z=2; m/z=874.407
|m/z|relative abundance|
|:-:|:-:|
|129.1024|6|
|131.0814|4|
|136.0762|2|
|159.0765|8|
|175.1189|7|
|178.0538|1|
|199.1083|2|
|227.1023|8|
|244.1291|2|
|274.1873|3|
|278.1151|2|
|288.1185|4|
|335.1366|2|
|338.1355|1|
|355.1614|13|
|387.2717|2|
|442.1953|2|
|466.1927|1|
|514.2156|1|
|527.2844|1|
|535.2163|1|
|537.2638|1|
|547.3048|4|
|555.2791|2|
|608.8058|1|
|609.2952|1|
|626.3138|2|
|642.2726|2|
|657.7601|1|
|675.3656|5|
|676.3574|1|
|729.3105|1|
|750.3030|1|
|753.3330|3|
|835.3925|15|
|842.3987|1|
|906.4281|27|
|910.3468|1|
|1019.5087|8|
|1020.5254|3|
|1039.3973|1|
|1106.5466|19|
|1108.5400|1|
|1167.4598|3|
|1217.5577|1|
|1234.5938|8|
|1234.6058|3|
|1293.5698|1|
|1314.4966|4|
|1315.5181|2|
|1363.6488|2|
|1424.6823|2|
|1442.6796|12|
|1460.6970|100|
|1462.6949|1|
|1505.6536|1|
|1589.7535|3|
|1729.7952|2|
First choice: SAEPEQSLAC(cam)QC(cam)LVR
How sure: near certain
Alternatives: n/a
Calculated mass: 1746.8029 Da
Explained intensity: 82%
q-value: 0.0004
Source protein: Beta-lactoglobulin (LGB, P02754)
Precursor neutral mass: 1746.799 Da
Specificity: one end was not made by the enzyme
What each peak is:
131.0814: a2
159.0765: b2
175.1189: y1
199.1083: int. EP-CO
227.1023: int. EP
274.1873: y2
288.1185: b3
355.1614: int. PEQ
387.2717: y3
442.1953: int. PEQS
514.2156: b5
547.3048: y4
555.2791: int. PEQSL
608.8058: y10-H2O++
609.2952: y10-NH3++
626.3138: int. PEQSLA
642.2726: b6
675.3656: y5
729.3105: b7
835.3925: y6
842.3987: b8
906.4281: y7
1019.5087: y8
1106.5466: y9
1234.6058: y10
1363.6488: y11
1442.6796: y12-H2O
1460.6970: y12
1589.7535: y13

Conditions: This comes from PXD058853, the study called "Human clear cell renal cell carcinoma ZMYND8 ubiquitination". The specimen is from Homo sapiens. The study asks how the ubiquitin ligase adaptor SPOP modifies ZMYND8 in clear cell renal cell carcinoma and drives mTOR inhibitor resistance. For this dataset, tagged ZMYND8 was co-expressed with ubiquitin and SPOP in 293T cells and immunopurified (anti-HA or anti-Flag) to map ubiquitination sites. Experimental condition: strain: HEK293T; material: cell lysate immunoprecipitate; genotype: overexpression of tagged ZMYND8, ubiquitin and SPOP. Proteolysis was carried out with trypsin. Note that the instrument was LTQ Orbitrap Elite. Note that fragments of known charge are reported as if singly charged.